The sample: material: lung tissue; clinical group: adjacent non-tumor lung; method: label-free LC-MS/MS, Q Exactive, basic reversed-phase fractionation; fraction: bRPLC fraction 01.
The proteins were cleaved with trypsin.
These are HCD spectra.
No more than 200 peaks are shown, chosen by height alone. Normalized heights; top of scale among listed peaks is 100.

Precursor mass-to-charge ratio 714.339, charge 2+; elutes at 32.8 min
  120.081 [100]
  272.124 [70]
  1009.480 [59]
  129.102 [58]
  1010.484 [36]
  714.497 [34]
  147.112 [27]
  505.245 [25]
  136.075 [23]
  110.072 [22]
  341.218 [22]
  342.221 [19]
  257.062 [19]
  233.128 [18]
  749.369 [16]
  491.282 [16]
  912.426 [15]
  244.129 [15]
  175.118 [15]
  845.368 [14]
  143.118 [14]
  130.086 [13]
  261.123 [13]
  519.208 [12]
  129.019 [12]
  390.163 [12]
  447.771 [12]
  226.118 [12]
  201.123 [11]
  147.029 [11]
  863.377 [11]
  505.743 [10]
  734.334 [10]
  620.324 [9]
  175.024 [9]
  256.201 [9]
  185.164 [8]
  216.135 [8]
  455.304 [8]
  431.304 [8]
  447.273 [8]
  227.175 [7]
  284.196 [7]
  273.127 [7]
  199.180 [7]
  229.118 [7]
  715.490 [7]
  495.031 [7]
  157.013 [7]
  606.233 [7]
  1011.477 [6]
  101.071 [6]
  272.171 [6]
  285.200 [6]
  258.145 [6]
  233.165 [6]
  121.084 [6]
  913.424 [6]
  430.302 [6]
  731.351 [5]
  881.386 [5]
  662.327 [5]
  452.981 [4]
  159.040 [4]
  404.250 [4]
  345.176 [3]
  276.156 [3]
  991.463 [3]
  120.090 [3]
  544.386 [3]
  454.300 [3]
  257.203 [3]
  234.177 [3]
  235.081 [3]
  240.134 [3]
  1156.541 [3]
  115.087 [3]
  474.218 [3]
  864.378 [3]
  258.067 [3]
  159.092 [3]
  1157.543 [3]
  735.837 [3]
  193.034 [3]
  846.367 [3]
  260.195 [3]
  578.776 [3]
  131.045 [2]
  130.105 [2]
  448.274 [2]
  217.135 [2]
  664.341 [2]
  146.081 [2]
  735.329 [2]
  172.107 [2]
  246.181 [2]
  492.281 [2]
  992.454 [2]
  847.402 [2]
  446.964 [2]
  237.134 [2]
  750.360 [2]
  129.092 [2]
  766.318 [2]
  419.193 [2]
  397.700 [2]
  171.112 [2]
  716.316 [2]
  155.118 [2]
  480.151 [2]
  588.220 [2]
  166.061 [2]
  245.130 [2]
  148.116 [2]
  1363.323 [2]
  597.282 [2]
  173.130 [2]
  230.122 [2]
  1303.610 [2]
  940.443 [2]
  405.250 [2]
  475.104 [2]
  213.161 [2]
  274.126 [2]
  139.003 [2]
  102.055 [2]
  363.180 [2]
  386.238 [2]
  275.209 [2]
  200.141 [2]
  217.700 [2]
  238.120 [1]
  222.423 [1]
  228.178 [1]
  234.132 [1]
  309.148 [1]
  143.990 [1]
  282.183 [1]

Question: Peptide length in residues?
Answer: The peptide has 11 residues.

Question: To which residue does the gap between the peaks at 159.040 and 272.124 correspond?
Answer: A difference of 113.084 is observed; it matches leucine or isoleucine (L/I), residue mass 113.084.

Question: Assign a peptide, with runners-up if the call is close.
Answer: (carb)-DLFPYEESKEK
Assignment confidence: confident

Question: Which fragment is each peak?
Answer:
102.055,imm E
120.081,imm F
121.084,imm F 13C
129.102,y1-H2O
130.086,y1-NH3
130.105,y1-H2O 13C
131.045,a1
136.075,imm Y
147.112,y1
148.116,y1 13C
159.040,b1
216.135,internal-SK
217.135,internal-FP-CO
233.128,internal-PY-CO
234.132,internal-PY-CO 13C
244.129,a2
245.130,internal-FP
258.145,y2-H2O
261.123,internal-PY
272.124,b2
273.127,b2 13C
276.156,y2
345.176,internal-ESK
386.238,y3-H2O
390.163,internal-PYE
404.250,y3
405.250,y3 13C
419.193,b3
474.218,internal-EESK
491.282,y4
492.281,y4 13C
505.245,y8++
505.743,y8++ 13C
519.208,internal-PYEE
578.776,y9++
620.324,y5
731.351,y6-H2O
734.334,internal-PYEESK
749.369,y6
912.426,y7
913.424,y7 13C
991.463,y8-H2O
992.454,y8-NH3
1009.480,y8
1010.484,y8 13C
1156.541,y9
1157.543,y9 13C